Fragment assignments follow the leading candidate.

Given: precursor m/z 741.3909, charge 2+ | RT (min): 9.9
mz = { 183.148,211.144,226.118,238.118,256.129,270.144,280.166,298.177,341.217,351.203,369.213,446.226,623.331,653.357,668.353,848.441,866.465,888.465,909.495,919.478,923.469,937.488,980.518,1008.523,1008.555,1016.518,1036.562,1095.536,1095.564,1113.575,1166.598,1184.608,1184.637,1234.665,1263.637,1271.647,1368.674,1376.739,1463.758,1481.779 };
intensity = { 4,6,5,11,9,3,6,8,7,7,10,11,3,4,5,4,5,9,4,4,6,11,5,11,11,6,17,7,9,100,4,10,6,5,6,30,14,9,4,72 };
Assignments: 446.226 [y5], 888.465 [y10], 1016.518 [y11 +Q], 1113.575 [y12 +P], 1184.608 [y13 +A], 1271.647 [y14 +S], 1368.674 [y15 +P], 211.144 [b2 +LP], 298.177 [b3 +S], 369.213 [b4 +A], 1036.562 [b11], 1234.665 [b13 +PT], 653.357 [b14++ +A], 1376.739 [b15 +A], 1095.564 [y12-H2O], 1166.598 [y13-H2O], 280.166 [b3-H2O], 351.203 [b4-H2O], 183.148 [a2], 1481.779 [parent], 226.118 [internal PQ], 238.118 [internal PSA-H2O], 256.129 [internal PSA]
Candidates, best first:
1) LPSAPQGSRAAPTAAS: 0.99
Mods: none
Chemical formula: C62H104N20O22
Theoretical neutral mass: 1480.7634 Da
Error: +2.6 ppm
Share of listed intensity explained: 78%
Cleavages seen: 10 of 15
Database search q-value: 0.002
Protein match: Partner of Y14 and mago (PYM1, Q9BRP8)
Protein positions: 124-139
Taxon: Homo sapiens
Measured neutral mass: 1480.767 Da
Order not shown by the fragments: G7-A11, P12-T13

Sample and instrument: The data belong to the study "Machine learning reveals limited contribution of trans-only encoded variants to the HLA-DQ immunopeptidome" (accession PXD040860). Sampled organism(s): Homo sapiens. Recorded for this sample: run type: fraction series; strain: IHW09090; material: HLA-homozygous B lymphoblastoid cells; medium: RPMI with 15% fetal bovine serum and sodium pyruvate; extract: HLA-DQ-bound peptides (SPVL3 antibody affinity eluate); fraction: RP-HPLC fraction 16. The experiment did not involve protease digestion of the sample. The measurements were made on TripleTOF 5600.